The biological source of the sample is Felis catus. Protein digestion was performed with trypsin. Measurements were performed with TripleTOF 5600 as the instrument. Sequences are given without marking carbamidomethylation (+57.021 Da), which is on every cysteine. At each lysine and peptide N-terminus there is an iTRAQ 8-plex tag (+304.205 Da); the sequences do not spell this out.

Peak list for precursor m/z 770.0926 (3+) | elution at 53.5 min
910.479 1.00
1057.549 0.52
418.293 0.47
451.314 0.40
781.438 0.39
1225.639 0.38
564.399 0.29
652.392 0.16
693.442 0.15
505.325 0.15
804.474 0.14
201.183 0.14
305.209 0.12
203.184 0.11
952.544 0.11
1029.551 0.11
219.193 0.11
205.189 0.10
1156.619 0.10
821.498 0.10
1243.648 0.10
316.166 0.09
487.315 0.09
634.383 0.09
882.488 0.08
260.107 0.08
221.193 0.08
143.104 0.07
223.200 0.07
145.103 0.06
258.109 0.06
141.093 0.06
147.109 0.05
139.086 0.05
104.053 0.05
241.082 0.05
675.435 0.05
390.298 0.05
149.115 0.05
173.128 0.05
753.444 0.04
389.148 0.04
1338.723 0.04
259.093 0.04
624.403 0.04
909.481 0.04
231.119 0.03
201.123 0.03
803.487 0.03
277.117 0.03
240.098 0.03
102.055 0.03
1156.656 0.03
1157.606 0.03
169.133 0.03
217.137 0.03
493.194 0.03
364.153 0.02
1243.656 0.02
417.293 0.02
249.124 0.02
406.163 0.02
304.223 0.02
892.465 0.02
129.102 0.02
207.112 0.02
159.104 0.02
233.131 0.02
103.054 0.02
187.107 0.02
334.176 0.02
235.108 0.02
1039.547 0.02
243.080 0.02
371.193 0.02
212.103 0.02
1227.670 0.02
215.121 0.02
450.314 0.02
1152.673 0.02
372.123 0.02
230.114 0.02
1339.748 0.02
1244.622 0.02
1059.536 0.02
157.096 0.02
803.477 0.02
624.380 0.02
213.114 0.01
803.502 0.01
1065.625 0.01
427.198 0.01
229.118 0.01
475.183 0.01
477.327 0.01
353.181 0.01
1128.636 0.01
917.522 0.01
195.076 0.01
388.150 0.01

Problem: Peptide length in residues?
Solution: 14 residues in total.

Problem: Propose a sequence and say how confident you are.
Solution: ISFEEFVSLMQELK
Confidence in the match: 0.99

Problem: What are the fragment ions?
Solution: 102.055 (Imm-E) | 104.053 (Imm-M) | 173.128 (int SL-CO) | 187.107 (int VS) | 201.123 (int SL) | 207.112 (int SF-CO) | 230.114 (int QE-CO) | 235.108 (int SF) | 240.098 (int QE-H2O) | 241.082 (int EE-H2O) | 249.124 (int FE-CO) | 258.109 (int QE) | 259.093 (int EE) | 260.107 (int MQ) | 277.117 (int FE) | 305.209 (whole tag) | 316.166 (int FVS-H2O) | 334.176 (int FVS) | 353.181 (int QEL-H2O) | 371.193 (int QEL) | 388.150 (int FEE-H2O) | 389.148 (int MQE) | 390.298 (a_1) | 406.163 (int FEE) | 418.293 (b_1) | 451.314 (y_1) | 477.327 (a_2) | 487.315 (b_2-H2O) | 493.194 (int SFEE) | 505.325 (b_2) | 564.399 (y_2) | 624.403 (a_3) | 634.383 (b_3-H2O) | 652.392 (b_3) | 675.435 (y_3-H2O) | 693.442 (y_3) | 753.444 (a_4) | 781.438 (b_4) | 803.487 (y_4-H2O) | 804.474 (y_4-NH3) | 821.498 (y_4) | 882.488 (a_5) | 892.465 (b_5-H2O) | 910.479 (b_5) | 952.544 (y_5) | 1029.551 (a_6) | 1039.547 (b_6-H2O) | 1057.549 (b_6) | 1065.625 (y_6) | 1152.673 (y_7) | 1156.619 (b_7) | 1225.639 (b_8-H2O) | 1243.648 (b_8) | 1338.723 (b_9-H2O)

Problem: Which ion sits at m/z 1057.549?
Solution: Ion: b_6. m/z: 1057.549. Corresponds to the first 6 residues (ISFEEF), charge 1+.

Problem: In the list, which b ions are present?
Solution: b1, b2, b3, b4, b5, b6, b7 and b8.